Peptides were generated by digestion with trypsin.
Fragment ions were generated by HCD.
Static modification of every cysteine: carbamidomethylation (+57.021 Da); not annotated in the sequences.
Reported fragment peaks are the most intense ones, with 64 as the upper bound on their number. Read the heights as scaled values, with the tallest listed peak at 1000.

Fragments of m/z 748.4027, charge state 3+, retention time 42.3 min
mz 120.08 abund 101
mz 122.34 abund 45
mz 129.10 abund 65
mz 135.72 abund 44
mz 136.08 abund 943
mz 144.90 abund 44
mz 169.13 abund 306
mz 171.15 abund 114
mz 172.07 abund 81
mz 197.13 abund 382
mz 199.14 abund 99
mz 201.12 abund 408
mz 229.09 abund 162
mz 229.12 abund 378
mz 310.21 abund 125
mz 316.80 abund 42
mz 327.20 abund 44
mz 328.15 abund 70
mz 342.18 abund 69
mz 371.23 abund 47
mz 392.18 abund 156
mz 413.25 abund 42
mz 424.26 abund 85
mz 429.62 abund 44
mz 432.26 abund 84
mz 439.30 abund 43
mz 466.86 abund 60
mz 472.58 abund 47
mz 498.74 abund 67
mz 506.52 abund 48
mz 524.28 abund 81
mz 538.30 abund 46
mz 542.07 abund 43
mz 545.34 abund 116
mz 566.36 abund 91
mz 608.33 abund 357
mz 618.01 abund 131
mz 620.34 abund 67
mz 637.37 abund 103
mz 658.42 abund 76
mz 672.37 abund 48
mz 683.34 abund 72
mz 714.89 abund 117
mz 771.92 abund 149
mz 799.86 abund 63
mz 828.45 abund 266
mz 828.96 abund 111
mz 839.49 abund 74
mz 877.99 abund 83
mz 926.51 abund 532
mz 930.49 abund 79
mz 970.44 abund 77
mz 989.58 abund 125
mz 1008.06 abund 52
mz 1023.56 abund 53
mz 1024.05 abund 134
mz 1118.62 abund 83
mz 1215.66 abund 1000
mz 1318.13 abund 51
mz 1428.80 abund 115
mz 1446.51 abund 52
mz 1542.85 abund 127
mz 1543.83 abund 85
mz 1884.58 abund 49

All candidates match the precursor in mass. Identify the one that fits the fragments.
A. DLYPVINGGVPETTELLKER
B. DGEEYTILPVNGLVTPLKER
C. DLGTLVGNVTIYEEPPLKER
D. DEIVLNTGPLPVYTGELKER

Answer: A

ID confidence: high
Peak labels: 1215.66: y10+; 136.08: imm. Y; 926.51: y17++; 201.12: a2+; 197.13: internal PV; 229.12: b2+; 608.33: y10++; 169.13: internal PV-CO; 828.45: y15++; 229.09: internal NGG; 392.18: b3+; 771.92: y14++; 618.01: y17+++; 310.21: internal PVI; 714.89: y13++; 545.34: y4+; 1428.80: y13+; 424.26: internal PVIN; 432.26: y3+; 1118.62: y9+; 877.99: y16++; 172.07: internal NG; 658.42: y5+; 342.18: internal INGG; 371.23: internal LKE; 538.30: internal PVINGG